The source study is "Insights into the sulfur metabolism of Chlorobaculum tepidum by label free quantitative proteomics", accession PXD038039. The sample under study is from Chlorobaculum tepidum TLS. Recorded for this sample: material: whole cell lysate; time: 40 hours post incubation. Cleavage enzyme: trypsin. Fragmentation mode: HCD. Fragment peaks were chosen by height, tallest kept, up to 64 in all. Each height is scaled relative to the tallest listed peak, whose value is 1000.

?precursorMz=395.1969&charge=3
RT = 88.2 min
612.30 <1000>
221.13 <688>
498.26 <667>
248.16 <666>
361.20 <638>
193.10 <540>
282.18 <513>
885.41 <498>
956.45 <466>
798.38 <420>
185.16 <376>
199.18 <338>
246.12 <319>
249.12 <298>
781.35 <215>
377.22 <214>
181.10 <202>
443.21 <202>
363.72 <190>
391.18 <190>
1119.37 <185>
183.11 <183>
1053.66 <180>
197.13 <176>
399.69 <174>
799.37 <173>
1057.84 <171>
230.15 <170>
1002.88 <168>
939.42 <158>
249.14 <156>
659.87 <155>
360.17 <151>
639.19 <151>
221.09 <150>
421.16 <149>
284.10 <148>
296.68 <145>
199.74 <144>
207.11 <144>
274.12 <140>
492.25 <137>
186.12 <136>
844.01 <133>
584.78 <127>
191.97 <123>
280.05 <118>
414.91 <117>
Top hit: AGVASWNHWR, probability 99%
Theoretical neutral mass: 1182.5683 Da
Precursor mass error: +0.5 ppm
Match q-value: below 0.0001
Protein match: Pentapeptide repeat family protein (CT0572, Q8KEW0)
Taxon: Chlorobaculum tepidum
Measured neutral mass: 1182.569 Da
Order taken from the database: A1-V3, W9-R10
Fragment annotation:
612.30 <1000> y4
221.13 <688> ?
498.26 <667> y3
248.16 <666> ?
361.20 <638> y2
193.10 <540> ?
282.18 <513> ?
885.41 <498> y6
956.45 <466> y7
798.38 <420> y5
185.16 <376> ?
199.18 <338> ?
246.12 <319> ?
249.12 <298> ?
781.35 <215> y5-NH3
377.22 <214> ?
181.10 <202> ?
443.21 <202> y6^2
363.72 <190> ?
391.18 <190> y5-NH3^2
1119.37 <185> ?
183.11 <183> ?
1053.66 <180> ?
197.13 <176> ?
399.69 <174> y5^2
799.37 <173> ?
1057.84 <171> ?
230.15 <170> ?
1002.88 <168> ?
939.42 <158> y7-NH3
249.14 <156> ?
659.87 <155> ?
360.17 <151> ?
639.19 <151> ?
221.09 <150> ?
421.16 <149> ?
284.10 <148> ?
296.68 <145> ?
199.74 <144> ?
207.11 <144> ?
274.12 <140> ?
492.25 <137> ?
186.12 <136> ?
844.01 <133> ?
584.78 <127> ?
191.97 <123> ?
280.05 <118> ?
414.91 <117> ?